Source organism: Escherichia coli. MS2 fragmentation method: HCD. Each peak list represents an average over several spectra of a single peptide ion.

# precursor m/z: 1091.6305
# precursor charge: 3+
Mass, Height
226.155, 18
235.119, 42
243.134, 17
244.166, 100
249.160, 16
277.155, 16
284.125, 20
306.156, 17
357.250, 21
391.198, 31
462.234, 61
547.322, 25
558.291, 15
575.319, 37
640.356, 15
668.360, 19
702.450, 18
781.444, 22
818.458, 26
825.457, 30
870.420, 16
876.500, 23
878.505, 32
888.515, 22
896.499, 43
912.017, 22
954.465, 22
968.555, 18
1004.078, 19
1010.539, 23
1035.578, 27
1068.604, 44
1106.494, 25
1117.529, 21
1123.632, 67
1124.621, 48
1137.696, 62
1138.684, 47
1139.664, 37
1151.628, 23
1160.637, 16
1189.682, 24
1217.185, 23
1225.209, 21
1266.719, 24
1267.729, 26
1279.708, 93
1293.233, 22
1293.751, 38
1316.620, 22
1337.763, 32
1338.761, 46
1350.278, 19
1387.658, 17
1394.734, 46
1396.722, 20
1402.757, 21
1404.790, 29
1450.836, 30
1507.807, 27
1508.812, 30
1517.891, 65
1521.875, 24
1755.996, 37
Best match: YLNAIIHAGGLPIALPHALAEPSLLEQLLPK, 99%
Modified residues: none
Matched intensity: 69%
Cleavages seen: 20 of 30
Organism: Escherichia coli
Fragment matches: 226.16: y2-H2O, 235.12: int PH, 243.13: int LE, 244.17: y2, 249.16: a2, 277.16: b2, 306.16: int PHA, 357.25: y3, 391.20: b3, 462.23: b4, 547.32: a5, 558.29: b5-NH3, 575.32: b5, 668.36: int PSLLEQ, 825.46: b7, 876.50: b17++, 878.51: y16++, 896.50: b8, 912.02: b18++, 968.56: b19++, 1004.08: b20++, 1010.54: b10, 1068.60: b21++, 1123.63: b11, 1124.62: b11 M+1, 1137.70: y10, 1138.68: y10 M+1, 1151.63: b23-H2O++, 1160.64: b23++, 1217.19: b24++, 1266.72: y11, 1267.73: y11 M+1, 1293.23: y25++, 1293.75: y25++ M+1, 1337.76: y12, 1338.76: y12 M+1, 1404.79: b14, 1450.84: y13, 1517.89: b15, 1521.88: y14, 1756.00: y16